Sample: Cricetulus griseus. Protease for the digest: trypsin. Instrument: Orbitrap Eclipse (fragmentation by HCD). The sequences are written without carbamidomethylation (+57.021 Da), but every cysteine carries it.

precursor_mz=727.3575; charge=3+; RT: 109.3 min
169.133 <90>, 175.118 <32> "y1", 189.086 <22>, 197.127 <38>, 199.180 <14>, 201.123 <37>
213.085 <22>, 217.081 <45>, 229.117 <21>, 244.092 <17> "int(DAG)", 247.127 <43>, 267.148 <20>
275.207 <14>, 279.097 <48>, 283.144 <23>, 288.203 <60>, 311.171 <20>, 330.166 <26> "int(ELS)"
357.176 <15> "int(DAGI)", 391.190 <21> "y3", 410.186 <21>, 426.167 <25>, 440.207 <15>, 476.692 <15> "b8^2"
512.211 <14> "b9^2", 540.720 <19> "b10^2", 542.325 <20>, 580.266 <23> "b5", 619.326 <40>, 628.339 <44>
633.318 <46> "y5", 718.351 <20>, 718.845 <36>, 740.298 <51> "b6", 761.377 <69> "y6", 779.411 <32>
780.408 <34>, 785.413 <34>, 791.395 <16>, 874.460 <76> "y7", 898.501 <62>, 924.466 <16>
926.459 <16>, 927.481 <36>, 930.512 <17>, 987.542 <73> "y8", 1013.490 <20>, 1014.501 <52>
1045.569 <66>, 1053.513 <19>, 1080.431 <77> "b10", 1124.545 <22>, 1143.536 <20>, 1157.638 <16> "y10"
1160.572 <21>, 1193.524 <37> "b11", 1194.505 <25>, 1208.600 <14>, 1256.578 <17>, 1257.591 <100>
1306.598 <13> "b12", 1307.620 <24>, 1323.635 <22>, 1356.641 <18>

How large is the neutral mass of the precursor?
Evaluating 3 × (m/z − 1.00728) gives 2179.051 Da.

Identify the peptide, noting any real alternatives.
1. DHVEVCPDAGIIIQELSER, 99%

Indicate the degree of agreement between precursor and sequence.
The error is -3.3 ppm, given a calculated m/z of 727.3599.

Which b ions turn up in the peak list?
b5, b6, b8, b9, b10, b11 and b12.

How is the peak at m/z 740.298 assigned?
The annotation at m/z 740.298 is b6, which stands for the first 6 residues (DHVEVC), charge 1+.

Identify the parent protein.
Protein arginine methyltransferase NDUFAF7 (Ndufaf7, A0A9J7GFV5), residues 289 to 307.